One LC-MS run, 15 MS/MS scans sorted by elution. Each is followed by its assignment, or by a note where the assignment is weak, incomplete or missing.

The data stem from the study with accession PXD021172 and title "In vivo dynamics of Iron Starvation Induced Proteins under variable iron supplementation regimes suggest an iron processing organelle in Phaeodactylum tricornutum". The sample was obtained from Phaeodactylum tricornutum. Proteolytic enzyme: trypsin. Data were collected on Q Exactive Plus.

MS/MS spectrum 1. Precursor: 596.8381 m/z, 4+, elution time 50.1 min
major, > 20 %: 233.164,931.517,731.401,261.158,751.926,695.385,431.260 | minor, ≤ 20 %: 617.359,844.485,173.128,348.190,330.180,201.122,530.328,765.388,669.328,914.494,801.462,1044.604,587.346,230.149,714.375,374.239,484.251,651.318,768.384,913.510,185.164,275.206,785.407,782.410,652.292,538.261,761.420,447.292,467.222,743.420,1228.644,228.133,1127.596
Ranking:
  QLNQANLVISEIRNETIATKK at M+1, strong
Calculated mass: 2382.3231 Da; Share of listed intensity explained: 27%; Cleavages seen: 8 of 20
Explained peaks: y2 (275.206) | y4 (447.292) | b4-17 (467.222) | b4 (484.251) | b5-17 (538.261) | y10^2+ (587.346) | b6-18 (651.318) | b6 (669.328) | y12^2+ (695.385) | b13-18^2+ (731.401) | y13-17^2+ (743.420) | y13^2+ (751.926) | b7-17 (765.388) | b7 (782.410) | y14^2+ (801.462)

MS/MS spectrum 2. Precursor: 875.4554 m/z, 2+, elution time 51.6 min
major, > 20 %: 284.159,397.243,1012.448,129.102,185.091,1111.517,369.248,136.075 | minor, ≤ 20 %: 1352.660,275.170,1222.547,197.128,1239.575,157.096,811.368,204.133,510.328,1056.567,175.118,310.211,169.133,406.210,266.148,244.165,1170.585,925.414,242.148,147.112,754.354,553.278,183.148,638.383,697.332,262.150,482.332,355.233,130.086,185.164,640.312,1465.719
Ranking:
  SPVIIQVSNGGGSFMAGK at M+1, very strong
Calculated mass: 1747.8927 Da; Share of listed intensity explained: 85%; Cleavages seen: 16 of 17
Explained peaks: y1-18 (129.102) | y1-17 (130.086) | y1 (147.112) | a2 (157.096) | internal PV-28 (169.133) | b2 (185.091) | internal PV (197.128) | y2 (204.133) | internal IQ (242.148) | b3-18 (266.148) | y3 (275.170) | b3 (284.159) | internal PVI (310.211) | internal IIQ (355.233) | a4 (369.248) | b4 (397.243) | y4 (406.210) | a5 (482.332) | b5 (510.328) | y5 (553.278) | b6 (638.383) | y6 (640.312) | y7 (697.332) | y8 (754.354) | y9 (811.368) | y10 (925.414) | y11 (1012.448) | y12 (1111.517) | y13-17 (1222.547) | y13 (1239.575) | y14 (1352.660)

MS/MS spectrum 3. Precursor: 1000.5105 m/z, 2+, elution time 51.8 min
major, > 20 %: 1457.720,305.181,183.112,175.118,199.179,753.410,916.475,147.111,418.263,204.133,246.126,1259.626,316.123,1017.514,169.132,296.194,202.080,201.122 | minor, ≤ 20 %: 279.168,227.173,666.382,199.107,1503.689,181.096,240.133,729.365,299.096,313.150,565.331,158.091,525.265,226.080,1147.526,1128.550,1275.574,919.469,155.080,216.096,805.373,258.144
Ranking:
  ILSNNPTNQTYSTFLTGK at M+1, very strong
Calculated mass: 1998.0058 Da; Share of listed intensity explained: 75%; Cleavages seen: 12 of 17
Explained peaks: y1 (147.111) | internal PT-18 (181.096) | internal LS-18 (183.112) | internal PT (199.107) | a2 (199.179) | internal LS (201.122) | internal SN (202.080) | y2 (204.133) | internal TN (216.096) | b2 (227.173) | b3-18 (296.194) | y3 (305.181) | internal NPT (313.150) | internal SNN (316.123) | y4 (418.263) | b5-17 (525.265) | y5 (565.331) | y6 (666.382) | y13^2+ (729.365) | y7 (753.410) | y8 (916.475) | y9 (1017.514) | y10-17 (1128.550) | y11 (1259.626) | y13 (1457.720)

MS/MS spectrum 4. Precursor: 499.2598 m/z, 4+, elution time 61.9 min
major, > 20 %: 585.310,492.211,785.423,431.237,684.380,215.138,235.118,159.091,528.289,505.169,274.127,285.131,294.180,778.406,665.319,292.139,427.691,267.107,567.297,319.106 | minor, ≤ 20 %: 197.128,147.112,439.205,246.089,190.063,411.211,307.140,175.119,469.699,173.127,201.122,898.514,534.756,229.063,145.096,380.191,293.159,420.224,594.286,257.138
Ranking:
  (cam)-C(cam)TADLVHEIITVGPHFK, moderate
Explained peaks: y1 (147.112) | internal TV-28 (173.127) | a1 (190.063) | internal IT-18 (197.128) | internal TV (201.122) | internal IT (215.138) | internal PH (235.118) | internal HF-28 (257.138) | internal HE (267.107) | internal HF (285.131) | internal GPH (292.139) | y5^2+ (293.159) | y2 (294.180) | b2 (319.106) | internal HEI (380.191) | b7^2+ (427.691) | y3 (431.237) | internal GPHF (439.205) | b8^2+ (492.211) | b4 (505.169) | y4 (528.289) | y5 (585.310) | y6 (684.380) | y7 (785.423) | y8 (898.514)

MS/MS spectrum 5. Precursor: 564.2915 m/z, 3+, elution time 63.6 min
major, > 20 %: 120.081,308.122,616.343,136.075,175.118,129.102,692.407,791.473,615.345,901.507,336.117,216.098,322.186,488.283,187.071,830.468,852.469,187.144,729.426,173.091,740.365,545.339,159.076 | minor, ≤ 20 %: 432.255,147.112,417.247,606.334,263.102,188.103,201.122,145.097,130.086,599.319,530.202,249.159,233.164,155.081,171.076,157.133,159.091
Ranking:
  NTATC(cam)IQATLQALER at M+1, very strong
Calculated mass: 1688.8516 Da; Share of listed intensity explained: 30%; Cleavages seen: 8 of 14
Explained peaks: y1 (175.118) | a2 (188.103) | b2 (216.098) | y3 (417.247) | y4 (488.283) | b5-18 (530.202) | y5-17 (599.319) | y5 (616.343) | y6 (729.426) | y7 (830.468) | y8 (901.507)

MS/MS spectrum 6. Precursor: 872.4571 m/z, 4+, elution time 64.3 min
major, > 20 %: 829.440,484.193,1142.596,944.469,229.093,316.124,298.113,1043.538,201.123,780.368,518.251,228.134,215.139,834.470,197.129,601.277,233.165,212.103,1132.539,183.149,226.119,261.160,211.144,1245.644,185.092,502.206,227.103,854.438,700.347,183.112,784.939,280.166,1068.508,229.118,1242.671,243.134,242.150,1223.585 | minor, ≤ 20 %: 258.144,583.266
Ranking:
  LGGLTELVTN(deam)PAGTENRPLPPILC(cam)GSFVSNPHK, very weak
  LGGLTELVTNPAGTEN(deam)RPLPPILC(cam)GSFVSNPHK, very weak
Explained peaks under the best match: b3 (228.134) | b17-17^2+ (854.438) | y10 (1132.539)

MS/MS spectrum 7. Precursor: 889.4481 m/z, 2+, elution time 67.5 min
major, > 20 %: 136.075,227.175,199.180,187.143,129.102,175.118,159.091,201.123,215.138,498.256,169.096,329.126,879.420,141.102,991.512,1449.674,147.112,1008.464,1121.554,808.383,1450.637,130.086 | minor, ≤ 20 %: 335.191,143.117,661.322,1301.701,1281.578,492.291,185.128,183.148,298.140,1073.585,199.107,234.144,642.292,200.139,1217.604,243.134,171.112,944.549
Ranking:
  ILTPAC(cam)LEAFYYTSK at M+1, very strong
Calculated mass: 1775.8804 Da; Share of listed intensity explained: 70%; Cleavages seen: 12 of 14
Explained peaks: y1-18 (129.102) | y1-17 (130.086) | Y immonium (136.075) | internal PA-28 (141.102) | y1 (147.112) | internal PA (169.096) | internal TP-28 (171.112) | internal LT-28 (187.143) | internal TP (199.107) | a2 (199.180) | internal LT (215.138) | b2 (227.175) | y2 (234.144) | internal LE (243.134) | internal PAC(cam) (329.126) | y3 (335.191) | y4 (498.256) | internal PAC(cam)LEA (642.292) | y5 (661.322) | y6 (808.383) | y7 (879.420) | y8 (1008.464) | y9 (1121.554) | y10 (1281.578) | y12 (1449.674)

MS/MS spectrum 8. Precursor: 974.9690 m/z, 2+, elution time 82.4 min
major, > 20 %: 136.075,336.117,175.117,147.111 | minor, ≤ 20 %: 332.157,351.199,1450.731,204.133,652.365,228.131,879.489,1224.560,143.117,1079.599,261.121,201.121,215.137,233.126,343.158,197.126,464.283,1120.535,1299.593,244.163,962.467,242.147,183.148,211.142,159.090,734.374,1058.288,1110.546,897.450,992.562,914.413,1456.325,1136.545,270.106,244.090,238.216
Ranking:
  N(deam)GYYGADGASLNLSTLFGK, strong
Calculated mass: 1947.9214 Da; Share of listed intensity explained: 60%; Cleavages seen: 10 of 18
Explained peaks: Y immonium (136.075) | y1 (147.111) | internal TL-18 (197.126) | internal SL (201.121) | y2 (204.133) | internal TL (215.137) | internal LN (228.131) | internal GAD (244.090) | b3 (336.117) | y3 (351.199) | y4 (464.283) | y6 (652.365) | y8 (879.489) | y9 (992.562) | y10 (1079.599) | y15 (1450.731)

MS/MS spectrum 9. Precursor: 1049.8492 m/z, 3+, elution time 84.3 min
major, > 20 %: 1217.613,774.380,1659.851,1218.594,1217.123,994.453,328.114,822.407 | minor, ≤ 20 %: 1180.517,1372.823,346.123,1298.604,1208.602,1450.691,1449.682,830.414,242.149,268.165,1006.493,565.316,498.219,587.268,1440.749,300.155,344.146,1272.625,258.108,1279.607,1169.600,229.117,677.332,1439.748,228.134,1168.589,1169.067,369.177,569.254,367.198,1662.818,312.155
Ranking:
  ESELGAQPPLGFFDPLGLVADGDQEKFDR, strong
Calculated mass: 3146.5197 Da; Share of listed intensity explained: 51%; Cleavages seen: 11 of 28
Explained peaks: internal LGA (242.149) | internal QE (258.108) | internal PLG (268.165) | internal ELG (300.155) | b3-18 (328.114) | b3 (346.123) | b5-18 (498.219) | y4 (565.316) | b6-18 (569.254) | b6 (587.268) | y5-17 (677.332) | y6 (822.407) | y15^2+ (830.414) | y8 (994.453) | y21^2+ (1168.589) | y10 (1180.517) | b12-18 (1208.602) | y22^2+ (1217.123) | y23-17^2+ (1272.625) | y11 (1279.607) | y13 (1449.682) | y13 isotope (1450.691) | y15 (1659.851)

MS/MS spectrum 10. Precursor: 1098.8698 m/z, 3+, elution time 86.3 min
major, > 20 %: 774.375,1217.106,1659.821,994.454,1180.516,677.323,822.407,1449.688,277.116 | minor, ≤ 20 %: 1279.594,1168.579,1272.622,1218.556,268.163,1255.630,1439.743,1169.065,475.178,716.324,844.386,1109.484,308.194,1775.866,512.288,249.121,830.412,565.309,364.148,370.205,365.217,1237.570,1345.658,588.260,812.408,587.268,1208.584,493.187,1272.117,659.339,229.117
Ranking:
  FESELGAQPPLGFFDPLGLVADGDQEKFDR, strong
Calculated mass: 3293.5881 Da; Share of listed intensity explained: 75%; Cleavages seen: 13 of 29
Explained peaks: a2 (249.121) | internal PLG (268.163) | b2 (277.116) | internal PPL (308.194) | b3 (364.148) | internal PPLG (365.217) | internal LGAQ (370.205) | b4-18 (475.178) | b4 (493.187) | internal PPLGF (512.288) | y4 (565.309) | b5-18 (588.260) | y5-17 (677.323) | b7-18 (716.324) | y6 (822.407) | y15^2+ (830.412) | b8-18 (844.386) | y8 (994.454) | y9 (1109.484) | y21^2+ (1168.579) | y10 (1180.516) | b12-18 (1208.584) | y22^2+ (1217.106) | y23-18^2+ (1272.117) | y23-17^2+ (1272.622) | y11 (1279.594) | y13 (1449.688) | y15 (1659.821)

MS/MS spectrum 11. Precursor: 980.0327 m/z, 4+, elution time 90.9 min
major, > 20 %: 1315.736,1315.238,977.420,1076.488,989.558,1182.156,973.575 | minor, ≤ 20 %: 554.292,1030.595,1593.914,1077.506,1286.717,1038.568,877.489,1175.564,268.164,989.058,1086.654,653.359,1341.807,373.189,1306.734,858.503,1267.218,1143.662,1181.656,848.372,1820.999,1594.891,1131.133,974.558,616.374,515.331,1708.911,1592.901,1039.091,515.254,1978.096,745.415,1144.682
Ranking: unassigned

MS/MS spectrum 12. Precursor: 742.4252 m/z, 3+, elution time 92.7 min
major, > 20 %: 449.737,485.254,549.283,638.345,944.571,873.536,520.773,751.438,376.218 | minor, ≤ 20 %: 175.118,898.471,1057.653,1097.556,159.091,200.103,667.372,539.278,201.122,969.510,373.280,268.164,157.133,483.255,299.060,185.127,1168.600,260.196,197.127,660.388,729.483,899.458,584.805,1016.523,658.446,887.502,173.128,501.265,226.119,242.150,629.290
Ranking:
  (cam)-TPSPVVLM(ox)AAGALAGSAATLLLK, weak
Explained peaks: internal AAG (200.103) | internal GAL (242.150) | y2 (260.196) | y3 (373.280) | b5 (539.278) | b6 (638.345) | y6 (658.446) | y7 (729.483) | b7 (751.438) | y9 (873.536) | b8 (898.471) | y10 (944.571) | b9 (969.510) | y11 (1057.653) | b11 (1097.556) | b12 (1168.600)

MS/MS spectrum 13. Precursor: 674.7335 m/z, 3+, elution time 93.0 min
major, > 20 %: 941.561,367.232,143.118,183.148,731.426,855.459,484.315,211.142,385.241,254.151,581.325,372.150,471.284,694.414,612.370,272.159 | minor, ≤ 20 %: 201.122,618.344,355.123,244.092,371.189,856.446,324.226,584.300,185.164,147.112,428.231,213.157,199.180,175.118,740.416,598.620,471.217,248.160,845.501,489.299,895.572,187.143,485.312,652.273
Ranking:
  (cam)-ITLVQQDLLPILEQITK, moderate
Explained peaks: a1 (143.118) | y1 (147.112) | internal LP-28 (183.148) | internal LV-28 (185.164) | internal LP (211.142) | internal LV (213.157) | internal QD (244.092) | y2 (248.160) | b2-18 (254.151) | b2 (272.159) | internal LLP (324.226) | b3-18 (367.232) | internal LEQ (371.189) | internal QQD (372.150) | b3 (385.241) | internal VQQD (471.217) | y8^2+ (471.284) | b4 (484.315) | y4 (489.299) | internal PILEQ (581.325) | b5 (612.370) | y5 (618.344) | internal PILEQI (694.414) | y6 (731.426) | b6 (740.416) | b7 (855.459) | y8 (941.561)

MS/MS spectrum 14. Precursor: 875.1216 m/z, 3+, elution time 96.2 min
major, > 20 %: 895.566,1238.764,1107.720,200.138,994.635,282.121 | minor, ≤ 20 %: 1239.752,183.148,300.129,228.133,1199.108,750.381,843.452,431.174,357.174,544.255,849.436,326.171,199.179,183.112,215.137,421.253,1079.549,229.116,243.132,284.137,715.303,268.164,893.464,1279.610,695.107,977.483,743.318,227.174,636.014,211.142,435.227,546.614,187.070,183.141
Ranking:
  NIEQ(deam)VLLELKEYATEVDVDFVR, weak
Explained peaks: a2 (200.138) | b2 (228.133) | b3 (357.174) | y3 (421.253) | y6 (750.381) | y7 (849.436) | y9 (1079.549)

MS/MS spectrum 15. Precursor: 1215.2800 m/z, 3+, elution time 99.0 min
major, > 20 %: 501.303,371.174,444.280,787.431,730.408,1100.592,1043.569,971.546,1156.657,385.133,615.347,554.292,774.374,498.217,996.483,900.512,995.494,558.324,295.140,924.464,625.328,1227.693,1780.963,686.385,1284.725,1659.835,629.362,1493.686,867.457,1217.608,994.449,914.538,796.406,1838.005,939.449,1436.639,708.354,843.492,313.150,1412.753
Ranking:
  ELLSAYDFPGD(cam)DIPIC(cam)PGSALQAIEAITANPTVK, very weak
  ELLSAYDFPGDD(cam)IPIC(cam)PGSALQAIEAITANPTVK, very weak
Localization is not certain.
Explained peaks under the best match: internal NPT-18 (295.140) | internal NPT (313.150) | internal PIC(cam) (371.174) | y4 (444.280) | internal D(cam)DIP (498.217) | internal PGSALQ (554.292) | y5 (558.324) | y6 (629.362) | y7 (730.408) | b7-18 (774.374) | y8 (843.492) | y9 (914.538) | b8 (939.449) | y10 (1043.569) | y11 (1156.657) | y12 (1227.693) | b13 (1493.686) | y18 (1780.963)